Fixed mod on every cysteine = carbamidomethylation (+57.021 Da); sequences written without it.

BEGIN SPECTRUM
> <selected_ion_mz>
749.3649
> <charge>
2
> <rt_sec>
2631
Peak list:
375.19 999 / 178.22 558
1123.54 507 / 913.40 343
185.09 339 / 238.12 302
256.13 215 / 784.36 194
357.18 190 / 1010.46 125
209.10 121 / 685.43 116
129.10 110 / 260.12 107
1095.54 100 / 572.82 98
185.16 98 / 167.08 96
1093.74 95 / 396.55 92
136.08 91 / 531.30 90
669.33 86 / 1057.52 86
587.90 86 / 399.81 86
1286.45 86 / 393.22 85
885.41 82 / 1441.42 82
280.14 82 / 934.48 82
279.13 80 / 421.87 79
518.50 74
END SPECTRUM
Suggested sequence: HAAIEFDEPIPSAT, 99%
Mods: none
Formula: C67H100N16O23
Calculated monoisotopic mass: 1496.7147 Da
Share of listed intensity explained: 66%
Precursor neutral mass: 1496.715 Da
Termini: one end was not made by the enzyme
Order not shown by the fragments: H1-A2, E5-F6, P11-T14
Annotated peaks:
167.08 internal PS-H2O
185.09 internal PS
209.10 b2
238.12 internal PSA-H2O
256.13 internal PSA
260.12 y3-H2O
280.14 b3
357.18 y4-H2O
375.19 y4
393.22 b4
669.33 b6
784.36 b7
885.41 a8
913.40 b8
1010.46 b9
1095.54 a10
1123.54 b10

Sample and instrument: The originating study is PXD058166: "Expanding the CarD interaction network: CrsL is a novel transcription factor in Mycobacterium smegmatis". Taxon: Mycolicibacterium smegmatis. Conditions of this sample: material: cells; genotype: CarD-FLAG; treatment: anhydrotetracycline induction; dose: 1 ng/mL anhydrotetracycline; time: stationary phase (24 h); medium: Middlebrook 7H9 with 0.2% glycerol and 0.05% Tween 80; extract: anti-FLAG immunoprecipitation eluate. Proteins were digested with trypsin. Fragmentation was carried out by HCD, with Orbitrap Fusion Lumos as the instrument.